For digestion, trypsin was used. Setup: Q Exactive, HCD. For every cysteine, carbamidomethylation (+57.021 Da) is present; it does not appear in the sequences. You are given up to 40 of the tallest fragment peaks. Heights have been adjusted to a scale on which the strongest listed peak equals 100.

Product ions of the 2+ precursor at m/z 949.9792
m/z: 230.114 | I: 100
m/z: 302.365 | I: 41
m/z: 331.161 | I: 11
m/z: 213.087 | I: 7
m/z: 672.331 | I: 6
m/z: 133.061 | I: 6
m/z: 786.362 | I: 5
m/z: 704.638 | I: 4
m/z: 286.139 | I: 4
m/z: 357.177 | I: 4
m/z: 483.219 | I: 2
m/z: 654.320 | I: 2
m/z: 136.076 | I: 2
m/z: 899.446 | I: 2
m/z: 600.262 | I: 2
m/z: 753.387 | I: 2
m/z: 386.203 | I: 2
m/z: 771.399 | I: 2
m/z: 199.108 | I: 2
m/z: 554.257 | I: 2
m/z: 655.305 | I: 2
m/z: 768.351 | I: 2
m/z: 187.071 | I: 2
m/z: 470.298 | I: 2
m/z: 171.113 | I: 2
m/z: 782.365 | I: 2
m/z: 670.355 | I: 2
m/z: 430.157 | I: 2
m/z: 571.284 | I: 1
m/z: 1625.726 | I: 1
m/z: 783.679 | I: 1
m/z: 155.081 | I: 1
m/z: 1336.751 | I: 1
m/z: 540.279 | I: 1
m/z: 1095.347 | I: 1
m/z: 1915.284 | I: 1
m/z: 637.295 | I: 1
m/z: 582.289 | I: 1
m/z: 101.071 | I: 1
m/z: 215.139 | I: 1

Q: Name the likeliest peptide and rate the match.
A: GLDAQDSVIVSGLQNATPN (99%)

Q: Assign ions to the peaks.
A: [(133.061, "y1"), (230.114, "y2"), (331.161, "y3"), (171.113, "b2"), (286.139, "b3"), (357.177, "b4"), (600.262, "b6"), (786.362, "b8"), (899.446, "b9"), (213.087, "y2-NH3"), (768.351, "b8-H2O"), (187.071, "internal-DA"), (199.108, "internal-TP"), (386.203, "internal-SGLQ"), (430.157, "internal-DAQD"), (101.071, "immonium Q")]

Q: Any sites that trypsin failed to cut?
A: The peptide contains none.